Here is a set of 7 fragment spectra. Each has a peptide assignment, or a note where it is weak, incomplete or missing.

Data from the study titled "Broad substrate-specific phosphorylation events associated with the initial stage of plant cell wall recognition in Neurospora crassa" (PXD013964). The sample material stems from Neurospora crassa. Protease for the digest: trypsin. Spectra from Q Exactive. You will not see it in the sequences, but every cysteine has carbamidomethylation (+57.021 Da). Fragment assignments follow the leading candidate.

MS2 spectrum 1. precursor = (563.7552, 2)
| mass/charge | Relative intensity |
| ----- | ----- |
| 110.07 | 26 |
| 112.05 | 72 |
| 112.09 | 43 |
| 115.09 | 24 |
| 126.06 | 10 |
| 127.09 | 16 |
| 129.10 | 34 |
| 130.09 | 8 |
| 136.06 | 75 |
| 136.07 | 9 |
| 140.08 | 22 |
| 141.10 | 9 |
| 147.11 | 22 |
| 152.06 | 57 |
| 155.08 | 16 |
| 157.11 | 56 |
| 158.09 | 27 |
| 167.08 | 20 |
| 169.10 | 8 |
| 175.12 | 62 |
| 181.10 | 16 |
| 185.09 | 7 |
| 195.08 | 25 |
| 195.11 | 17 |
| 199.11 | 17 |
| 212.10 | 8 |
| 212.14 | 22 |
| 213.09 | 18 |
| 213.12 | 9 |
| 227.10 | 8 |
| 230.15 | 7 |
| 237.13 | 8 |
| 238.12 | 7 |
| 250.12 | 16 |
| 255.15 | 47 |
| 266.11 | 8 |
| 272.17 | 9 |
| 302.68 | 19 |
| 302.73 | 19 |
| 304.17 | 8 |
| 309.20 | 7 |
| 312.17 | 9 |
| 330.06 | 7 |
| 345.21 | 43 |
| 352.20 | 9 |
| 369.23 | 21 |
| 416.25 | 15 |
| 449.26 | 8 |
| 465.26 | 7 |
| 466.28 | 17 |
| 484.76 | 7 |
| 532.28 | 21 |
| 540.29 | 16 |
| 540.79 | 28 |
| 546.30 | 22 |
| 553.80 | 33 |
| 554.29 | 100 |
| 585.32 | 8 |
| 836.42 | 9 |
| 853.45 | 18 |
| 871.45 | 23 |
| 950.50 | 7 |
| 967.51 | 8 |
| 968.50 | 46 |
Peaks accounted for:
129.10 y1-H2O
130.09 y1-NH3
147.11 y1
213.09 b2-H2O
230.15 y2-H2O
345.21 y3
416.25 y4
Interpretation: [+42.0106]-STAS[+79.9663]EIAPTK
Match confidence: 0.45
Not ruled out: [+42.0106]-ST[+79.9663]ASEIAPTK, probability 0.25; [+42.0106]-S[+79.9663]TASEIAPTK, probability 0.15
The site of the modification is ambiguous.
Protein's organism: Neurospora crassa

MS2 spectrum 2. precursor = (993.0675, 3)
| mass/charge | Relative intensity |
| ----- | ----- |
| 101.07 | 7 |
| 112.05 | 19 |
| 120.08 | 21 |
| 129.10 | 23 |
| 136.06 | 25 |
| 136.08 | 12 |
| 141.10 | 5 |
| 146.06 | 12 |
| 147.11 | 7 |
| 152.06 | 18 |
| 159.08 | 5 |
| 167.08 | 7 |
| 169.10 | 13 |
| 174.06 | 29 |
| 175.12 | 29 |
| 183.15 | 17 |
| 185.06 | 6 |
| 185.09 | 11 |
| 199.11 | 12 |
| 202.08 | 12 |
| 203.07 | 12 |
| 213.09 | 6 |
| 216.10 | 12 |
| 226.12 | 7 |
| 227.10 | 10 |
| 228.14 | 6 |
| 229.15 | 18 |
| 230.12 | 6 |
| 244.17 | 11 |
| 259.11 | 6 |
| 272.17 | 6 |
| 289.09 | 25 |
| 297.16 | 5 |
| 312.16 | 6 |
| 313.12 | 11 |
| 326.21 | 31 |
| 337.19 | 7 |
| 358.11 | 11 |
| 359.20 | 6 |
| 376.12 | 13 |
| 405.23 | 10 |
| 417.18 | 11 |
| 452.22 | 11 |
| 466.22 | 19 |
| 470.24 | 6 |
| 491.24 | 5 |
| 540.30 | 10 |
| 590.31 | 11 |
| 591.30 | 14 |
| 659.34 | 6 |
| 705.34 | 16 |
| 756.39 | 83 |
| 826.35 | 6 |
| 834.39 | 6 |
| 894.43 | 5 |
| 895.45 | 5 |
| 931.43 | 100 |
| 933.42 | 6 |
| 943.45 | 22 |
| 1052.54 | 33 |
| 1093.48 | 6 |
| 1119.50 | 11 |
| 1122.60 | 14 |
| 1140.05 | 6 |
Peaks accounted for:
101.07 imm. Q
146.06 a1
174.06 b1
175.12 y1
259.11 int SNG
289.09 b2
358.11 b3-H2O
376.12 b3
405.23 y3
466.22 y8²⁺
591.30 y5
705.34 y6
826.35 b7-H3PO4
834.39 y7
931.43 y8
1119.50 y10
Interpretation: [+42.0106]-MDSQPS[+79.9663]RPST[+79.9663]PISASNGMPENGEVMR
Match confidence: 0.20
Not ruled out: [+42.0106]-MDSQPSRPST[+79.9663]PISAS[+79.9663]NGMPENGEVMR, probability 0.15; [+42.0106]-MDSQPSRPST[+79.9663]PIS[+79.9663]ASNGMPENGEVMR, probability 0.10; [+42.0106]-MDSQPS[+79.9663]RPSTPISAS[+79.9663]NGMPENGEVMR, probability 0.10
The site of the modification is ambiguous.

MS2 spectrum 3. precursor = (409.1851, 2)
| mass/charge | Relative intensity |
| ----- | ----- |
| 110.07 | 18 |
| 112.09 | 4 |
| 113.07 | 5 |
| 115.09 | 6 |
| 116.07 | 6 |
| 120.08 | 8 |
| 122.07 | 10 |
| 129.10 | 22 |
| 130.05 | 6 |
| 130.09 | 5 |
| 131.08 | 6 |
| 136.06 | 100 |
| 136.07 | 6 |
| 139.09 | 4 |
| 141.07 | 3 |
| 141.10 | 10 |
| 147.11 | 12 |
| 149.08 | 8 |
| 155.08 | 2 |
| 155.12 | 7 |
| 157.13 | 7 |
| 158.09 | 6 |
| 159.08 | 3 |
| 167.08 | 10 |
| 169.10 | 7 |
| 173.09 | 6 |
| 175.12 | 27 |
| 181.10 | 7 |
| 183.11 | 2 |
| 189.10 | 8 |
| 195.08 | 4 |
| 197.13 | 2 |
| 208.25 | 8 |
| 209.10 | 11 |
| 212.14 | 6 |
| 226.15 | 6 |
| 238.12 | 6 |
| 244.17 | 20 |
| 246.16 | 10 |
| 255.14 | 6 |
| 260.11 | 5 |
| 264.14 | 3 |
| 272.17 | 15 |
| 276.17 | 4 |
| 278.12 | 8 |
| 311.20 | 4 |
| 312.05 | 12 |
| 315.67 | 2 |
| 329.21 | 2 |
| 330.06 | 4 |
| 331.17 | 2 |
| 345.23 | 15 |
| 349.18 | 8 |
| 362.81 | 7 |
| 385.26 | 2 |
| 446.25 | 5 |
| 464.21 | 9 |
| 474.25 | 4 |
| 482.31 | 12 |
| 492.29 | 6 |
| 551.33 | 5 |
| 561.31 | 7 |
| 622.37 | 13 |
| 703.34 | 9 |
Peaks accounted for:
112.09 imm. R-NH3
120.08 imm. F
131.08 a2
141.07 b2-H2O
158.09 y1-NH3
159.08 b2
175.12 y1
246.16 y2
345.23 y3
492.29 y4
561.31 y5-H3PO4
Interpretation: ASS[+79.9663]FVAR
Match confidence: 0.85
Not ruled out: AS[+79.9663]SFVAR, probability 0.10
The site of the modification is ambiguous.
Mods: phosphorylation on S3
Backbone bonds with an ion: 5 of 6
Protein's organism: Neurospora crassa

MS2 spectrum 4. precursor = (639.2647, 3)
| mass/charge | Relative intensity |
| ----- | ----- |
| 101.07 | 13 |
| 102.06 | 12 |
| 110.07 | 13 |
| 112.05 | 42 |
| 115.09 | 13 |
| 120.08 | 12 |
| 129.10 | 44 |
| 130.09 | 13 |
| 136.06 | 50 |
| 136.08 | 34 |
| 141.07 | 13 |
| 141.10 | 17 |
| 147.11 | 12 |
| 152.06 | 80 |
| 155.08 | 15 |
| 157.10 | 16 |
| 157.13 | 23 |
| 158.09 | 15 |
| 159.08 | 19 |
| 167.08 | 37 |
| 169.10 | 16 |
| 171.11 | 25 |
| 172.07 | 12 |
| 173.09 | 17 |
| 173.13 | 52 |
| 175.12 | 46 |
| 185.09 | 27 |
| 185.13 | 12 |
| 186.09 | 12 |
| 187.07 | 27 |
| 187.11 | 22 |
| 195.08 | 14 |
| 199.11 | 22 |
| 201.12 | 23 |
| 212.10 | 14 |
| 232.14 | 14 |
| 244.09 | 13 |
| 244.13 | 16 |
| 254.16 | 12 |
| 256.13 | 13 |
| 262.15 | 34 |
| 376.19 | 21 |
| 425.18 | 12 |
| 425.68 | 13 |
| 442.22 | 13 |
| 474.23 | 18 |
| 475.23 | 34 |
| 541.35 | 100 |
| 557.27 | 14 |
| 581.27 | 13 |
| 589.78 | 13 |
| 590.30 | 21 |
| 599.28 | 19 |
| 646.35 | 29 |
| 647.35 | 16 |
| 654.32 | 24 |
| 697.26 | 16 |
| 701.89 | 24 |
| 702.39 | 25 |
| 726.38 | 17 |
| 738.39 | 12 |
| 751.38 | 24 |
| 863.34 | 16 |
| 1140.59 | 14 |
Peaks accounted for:
101.07 imm. Q
102.06 imm. E
136.08 imm. Y
158.09 y1-NH3
159.08 a2
175.12 y1
187.07 b2
232.14 y2
244.09 b3
475.23 y5
Interpretation: GEGEGGTGQGAYS[+79.9663]PLGGEGR
Match confidence: 0.80
Not ruled out: GEGEGGTGQGAY[+79.9663]SPLGGEGR, probability 0.10
The site of the modification is ambiguous.
Protein's organism: Neurospora crassa

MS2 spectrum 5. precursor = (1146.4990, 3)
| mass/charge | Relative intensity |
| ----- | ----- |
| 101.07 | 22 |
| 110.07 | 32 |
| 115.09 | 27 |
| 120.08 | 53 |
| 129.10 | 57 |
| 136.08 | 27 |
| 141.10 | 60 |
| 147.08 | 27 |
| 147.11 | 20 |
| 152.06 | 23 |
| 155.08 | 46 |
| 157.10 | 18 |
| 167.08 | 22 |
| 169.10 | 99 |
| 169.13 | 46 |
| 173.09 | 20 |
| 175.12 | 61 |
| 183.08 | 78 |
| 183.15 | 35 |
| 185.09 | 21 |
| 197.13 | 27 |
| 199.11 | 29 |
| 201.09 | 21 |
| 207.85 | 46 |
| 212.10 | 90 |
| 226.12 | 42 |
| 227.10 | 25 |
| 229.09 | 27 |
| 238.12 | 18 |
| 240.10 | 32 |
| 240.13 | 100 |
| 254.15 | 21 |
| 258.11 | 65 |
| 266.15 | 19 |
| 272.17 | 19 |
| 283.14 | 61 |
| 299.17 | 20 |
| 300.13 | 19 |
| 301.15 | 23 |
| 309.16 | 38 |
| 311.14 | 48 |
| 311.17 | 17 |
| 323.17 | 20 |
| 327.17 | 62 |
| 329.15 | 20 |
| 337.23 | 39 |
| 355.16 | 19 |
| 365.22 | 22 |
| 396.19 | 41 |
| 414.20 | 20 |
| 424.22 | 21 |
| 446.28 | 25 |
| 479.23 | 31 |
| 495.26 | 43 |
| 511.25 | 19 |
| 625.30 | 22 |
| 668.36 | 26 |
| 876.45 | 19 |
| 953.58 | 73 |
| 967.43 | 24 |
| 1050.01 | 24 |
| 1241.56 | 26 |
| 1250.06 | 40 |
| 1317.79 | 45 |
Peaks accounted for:
110.07 imm. H
129.10 y1-H2O
136.08 imm. Y
147.08 y2-NH3²⁺
147.11 y1
173.09 a2
183.08 b2-H2O
201.09 b2
226.12 int GAP
240.10 b3-H2O
240.13 int APA
254.15 int PVG
258.11 b3
301.15 a4
311.14 b4-H2O
311.17 int APAA
327.17 int PAAS
329.15 b4
414.20 int PAASS
424.22 y3
479.23 b6-H2O
511.25 y4
625.30 y5
967.43 y8
1250.06 y23-H3PO4²⁺
Interpretation: EAGAPAASSVPVGSVLDAHVS[+79.9663]EEDDNNNNSNYK
Match confidence: 0.70
Not ruled out: EAGAPAASSVPVGS[+79.9663]VLDAHVSEEDDNNNNSNYK, probability 0.15
The site of the modification is ambiguous.
Protein's organism: Neurospora crassa

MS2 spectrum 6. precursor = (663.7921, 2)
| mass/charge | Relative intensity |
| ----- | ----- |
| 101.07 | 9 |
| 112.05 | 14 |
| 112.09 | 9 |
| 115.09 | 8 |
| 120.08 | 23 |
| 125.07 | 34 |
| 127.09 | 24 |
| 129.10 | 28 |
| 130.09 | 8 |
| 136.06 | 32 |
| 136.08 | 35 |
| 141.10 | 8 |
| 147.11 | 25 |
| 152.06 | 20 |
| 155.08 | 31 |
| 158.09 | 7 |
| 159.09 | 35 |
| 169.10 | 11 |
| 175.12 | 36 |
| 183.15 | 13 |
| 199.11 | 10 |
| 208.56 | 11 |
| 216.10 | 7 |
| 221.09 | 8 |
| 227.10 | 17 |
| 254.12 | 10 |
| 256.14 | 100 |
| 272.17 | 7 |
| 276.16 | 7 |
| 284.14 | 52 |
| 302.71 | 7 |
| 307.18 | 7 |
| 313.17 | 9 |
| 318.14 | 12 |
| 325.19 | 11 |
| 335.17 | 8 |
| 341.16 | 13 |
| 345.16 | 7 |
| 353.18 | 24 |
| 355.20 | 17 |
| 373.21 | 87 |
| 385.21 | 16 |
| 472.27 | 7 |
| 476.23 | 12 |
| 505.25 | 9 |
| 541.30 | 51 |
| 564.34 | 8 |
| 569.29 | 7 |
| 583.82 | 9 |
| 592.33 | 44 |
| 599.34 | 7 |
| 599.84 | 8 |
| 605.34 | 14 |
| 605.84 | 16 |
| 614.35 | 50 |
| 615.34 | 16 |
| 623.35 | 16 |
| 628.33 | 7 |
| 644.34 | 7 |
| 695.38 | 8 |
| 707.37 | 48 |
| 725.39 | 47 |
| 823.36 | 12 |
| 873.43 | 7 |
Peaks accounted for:
129.10 y1-H2O
130.09 y1-NH3
136.08 imm. Y
147.11 y1
159.09 imm. W
221.09 b2
276.16 y2
318.14 b3
355.20 y3-H2O
373.21 y3
472.27 y4
541.30 y5-H3PO4
628.33 y6-H3PO4
725.39 y7-H3PO4
823.36 y7
Interpretation: YGPWPSS[+79.9663]VPEK
Match confidence: 0.80
Not ruled out: YGPWPS[+79.9663]SVPEK, probability 0.20
The site of the modification is ambiguous.
Protein's organism: Neurospora crassa

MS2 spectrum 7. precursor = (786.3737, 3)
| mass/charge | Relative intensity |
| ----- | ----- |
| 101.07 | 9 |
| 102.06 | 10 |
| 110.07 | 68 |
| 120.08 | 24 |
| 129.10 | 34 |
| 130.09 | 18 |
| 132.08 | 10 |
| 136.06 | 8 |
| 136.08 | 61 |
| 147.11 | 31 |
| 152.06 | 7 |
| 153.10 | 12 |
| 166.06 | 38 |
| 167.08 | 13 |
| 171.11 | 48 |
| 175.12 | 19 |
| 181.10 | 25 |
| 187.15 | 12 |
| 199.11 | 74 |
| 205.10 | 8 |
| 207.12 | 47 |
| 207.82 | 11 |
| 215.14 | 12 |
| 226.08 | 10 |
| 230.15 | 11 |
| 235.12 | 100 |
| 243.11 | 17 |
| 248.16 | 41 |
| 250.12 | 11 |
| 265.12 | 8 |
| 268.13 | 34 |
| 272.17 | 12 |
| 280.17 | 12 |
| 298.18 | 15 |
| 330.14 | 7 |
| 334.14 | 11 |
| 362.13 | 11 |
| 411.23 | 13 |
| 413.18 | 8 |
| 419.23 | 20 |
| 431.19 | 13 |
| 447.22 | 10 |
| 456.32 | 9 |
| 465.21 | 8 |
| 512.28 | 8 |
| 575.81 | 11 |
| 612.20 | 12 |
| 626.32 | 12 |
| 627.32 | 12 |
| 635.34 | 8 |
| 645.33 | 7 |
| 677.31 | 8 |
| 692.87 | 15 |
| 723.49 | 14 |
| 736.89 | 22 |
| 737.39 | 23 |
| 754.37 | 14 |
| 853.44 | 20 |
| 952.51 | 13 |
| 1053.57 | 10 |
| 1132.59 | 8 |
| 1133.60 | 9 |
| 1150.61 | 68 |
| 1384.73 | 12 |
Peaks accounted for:
101.07 imm. Q
102.06 imm. E
110.07 imm. H
129.10 y1-H2O
130.09 y1-NH3
136.08 imm. Y
147.11 y1
171.11 a2
181.10 b2-H2O
187.15 int TI-CO
199.11 b2
207.12 int PH-CO
215.14 int TI
230.15 y2-H2O
235.12 int PH
243.11 int QN
248.16 y2
265.12 int YT
268.13 b3-H3PO4
280.17 int PTV-H2O
298.18 int PTV
411.23 y3
431.19 b4-H3PO4
465.21 int TEPH
512.28 y4
575.81 y10²⁺
612.20 b5-H2O
626.32 y5
635.34 y11-H2O²⁺
645.33 b6-H3PO4
692.87 y12²⁺
754.37 y6
853.44 y7
952.51 y8
1053.57 y9
1132.59 y10-H2O
1133.60 y10-H2O iso1
1150.61 y10
1384.73 y12
Interpretation: TPS[+79.9663]YTITEPHPTVVQNTYTK
Match confidence: 0.60
Not ruled out: T[+79.9663]PSYTITEPHPTVVQNTYTK, probability 0.15; TPSYT[+79.9663]ITEPHPTVVQNTYTK, probability 0.15
The site of the modification is ambiguous.
Protein's organism: Neurospora crassa